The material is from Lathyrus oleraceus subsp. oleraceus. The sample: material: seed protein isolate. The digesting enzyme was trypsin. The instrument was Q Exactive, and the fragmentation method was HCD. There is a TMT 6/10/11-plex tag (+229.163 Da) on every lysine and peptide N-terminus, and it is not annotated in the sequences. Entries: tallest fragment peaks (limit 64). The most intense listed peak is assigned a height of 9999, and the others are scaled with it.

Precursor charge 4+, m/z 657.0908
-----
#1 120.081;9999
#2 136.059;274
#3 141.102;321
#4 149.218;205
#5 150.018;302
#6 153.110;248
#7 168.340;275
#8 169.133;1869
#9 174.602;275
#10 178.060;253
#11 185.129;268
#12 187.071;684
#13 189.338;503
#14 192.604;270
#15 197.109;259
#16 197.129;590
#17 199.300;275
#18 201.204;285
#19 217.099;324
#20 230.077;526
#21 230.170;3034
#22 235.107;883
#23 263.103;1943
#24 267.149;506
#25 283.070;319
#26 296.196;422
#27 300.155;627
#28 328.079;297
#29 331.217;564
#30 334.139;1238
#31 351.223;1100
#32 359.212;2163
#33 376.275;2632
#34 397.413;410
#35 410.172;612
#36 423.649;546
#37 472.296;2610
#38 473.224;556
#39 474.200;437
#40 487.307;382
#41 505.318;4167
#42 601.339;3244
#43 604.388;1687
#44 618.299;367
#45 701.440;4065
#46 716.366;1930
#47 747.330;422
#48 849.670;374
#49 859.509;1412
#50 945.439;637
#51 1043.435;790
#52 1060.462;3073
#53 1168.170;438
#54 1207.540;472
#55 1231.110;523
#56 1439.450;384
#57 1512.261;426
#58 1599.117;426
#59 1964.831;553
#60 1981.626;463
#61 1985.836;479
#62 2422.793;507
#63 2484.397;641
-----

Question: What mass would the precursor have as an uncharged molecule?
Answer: 2624.334 Da, which is the difference m/z − 1.00728 multiplied by 4.

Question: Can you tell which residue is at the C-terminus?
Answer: That is lysine (K).

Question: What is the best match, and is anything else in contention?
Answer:
1. ELEDNDDFFDALISAPVEK (confident, 99%)

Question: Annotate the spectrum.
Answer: 120.08 [imm F] | 169.13 [internal PV-CO] | 185.13 [internal AL] | 187.07 [internal DA] | 197.13 [internal PV] | 230.08 [internal DN] | 230.17 [cleaved tag] | 235.11 [internal DF-CO] | 263.10 [internal DF] | 300.16 [internal DAL] | 331.22 [a1] | 334.14 [internal FDA] | 351.22 [y4^2] | 359.21 [b1] | 376.28 [y1] | 410.17 [internal DFF] | 472.30 [b2] | 487.31 [y2-H2O] | 505.32 [y2] | 601.34 [b3] | 604.39 [y3] | 701.44 [y4] | 716.37 [b4] | 859.51 [y6] | 945.44 [b6] | 1043.44 [b7-NH3] | 1060.46 [b7] | 1207.54 [b8]

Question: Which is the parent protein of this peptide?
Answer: Chalcone-flavonone isomerase family protein (KIW84_052157, A0A9D5AEJ6, Pisum sativum), residues 82 to 100.